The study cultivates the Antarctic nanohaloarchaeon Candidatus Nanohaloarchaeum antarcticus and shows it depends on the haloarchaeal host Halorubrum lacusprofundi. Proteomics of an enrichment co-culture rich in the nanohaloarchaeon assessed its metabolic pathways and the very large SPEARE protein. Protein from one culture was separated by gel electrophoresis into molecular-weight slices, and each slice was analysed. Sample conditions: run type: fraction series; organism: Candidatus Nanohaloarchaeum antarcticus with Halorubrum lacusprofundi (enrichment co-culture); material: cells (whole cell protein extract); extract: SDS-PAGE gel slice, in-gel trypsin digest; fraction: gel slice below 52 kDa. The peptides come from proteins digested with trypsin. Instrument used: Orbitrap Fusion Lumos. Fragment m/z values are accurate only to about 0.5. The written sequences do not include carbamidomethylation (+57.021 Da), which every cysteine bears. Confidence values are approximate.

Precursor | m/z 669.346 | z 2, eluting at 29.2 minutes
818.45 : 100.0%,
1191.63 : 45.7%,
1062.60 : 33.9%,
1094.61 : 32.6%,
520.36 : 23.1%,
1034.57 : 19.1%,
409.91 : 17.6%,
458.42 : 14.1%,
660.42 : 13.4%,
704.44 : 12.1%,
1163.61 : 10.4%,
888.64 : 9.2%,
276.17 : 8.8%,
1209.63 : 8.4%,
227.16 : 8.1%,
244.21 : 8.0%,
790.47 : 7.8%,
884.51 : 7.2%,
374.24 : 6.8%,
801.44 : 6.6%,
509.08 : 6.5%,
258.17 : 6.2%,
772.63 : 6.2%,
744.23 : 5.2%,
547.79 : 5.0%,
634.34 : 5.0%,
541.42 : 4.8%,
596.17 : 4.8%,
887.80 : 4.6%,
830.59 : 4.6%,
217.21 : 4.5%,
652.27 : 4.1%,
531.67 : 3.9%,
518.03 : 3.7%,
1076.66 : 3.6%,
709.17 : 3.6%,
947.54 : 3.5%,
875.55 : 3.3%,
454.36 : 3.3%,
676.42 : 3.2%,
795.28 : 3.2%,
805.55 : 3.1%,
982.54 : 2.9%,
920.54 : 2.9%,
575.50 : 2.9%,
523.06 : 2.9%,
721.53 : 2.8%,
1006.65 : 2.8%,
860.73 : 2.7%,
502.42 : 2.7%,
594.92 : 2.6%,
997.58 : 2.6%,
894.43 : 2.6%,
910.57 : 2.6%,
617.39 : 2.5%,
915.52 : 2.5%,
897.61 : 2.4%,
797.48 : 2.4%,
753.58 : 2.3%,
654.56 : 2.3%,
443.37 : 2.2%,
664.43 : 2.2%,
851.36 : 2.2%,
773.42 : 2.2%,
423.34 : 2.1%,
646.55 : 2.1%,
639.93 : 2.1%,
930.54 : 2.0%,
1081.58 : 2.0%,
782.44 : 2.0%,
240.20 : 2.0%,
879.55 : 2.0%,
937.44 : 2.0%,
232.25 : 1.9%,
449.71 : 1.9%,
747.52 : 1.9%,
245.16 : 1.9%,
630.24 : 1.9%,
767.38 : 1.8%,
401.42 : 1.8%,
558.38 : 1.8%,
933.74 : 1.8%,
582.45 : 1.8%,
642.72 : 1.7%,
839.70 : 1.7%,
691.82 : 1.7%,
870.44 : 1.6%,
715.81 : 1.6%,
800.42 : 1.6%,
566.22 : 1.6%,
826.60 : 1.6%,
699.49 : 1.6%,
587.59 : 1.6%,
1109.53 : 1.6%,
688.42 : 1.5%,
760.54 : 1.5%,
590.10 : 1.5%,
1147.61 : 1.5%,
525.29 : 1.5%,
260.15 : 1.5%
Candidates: {"SRPLSYNPFEK": 0.99}
Mods: none
Molecular formula: C61H92N16O18
Monoisotopic mass: 1336.6776 Da
Matched intensity: 68%
Neutral mass: 1336.677 Da
Assignments: 227.16 = b2-NH3, 244.21 = b2, 258.17 = y2-H2O, 276.17 = y2, 409.91 = b7(2+), 423.34 = y3, 454.36 = b4, 458.42 = b8(2+), 502.42 = y4-H2O, 520.36 = y4, 541.42 = b5, 547.79 = y9(2+), 634.34 = y5, 660.42 = p-H2O(2+), 676.42 = a6, 704.44 = b6, 790.47 = a7, 797.48 = y6, 801.44 = b7-NH3, 818.45 = b7, 884.51 = y7, 897.61 = b8-H2O, 915.52 = b8, 997.58 = y8, 1034.57 = a9, 1062.60 = b9, 1076.66 = y9-H2O, 1094.61 = y9, 1163.61 = a10, 1191.63 = b10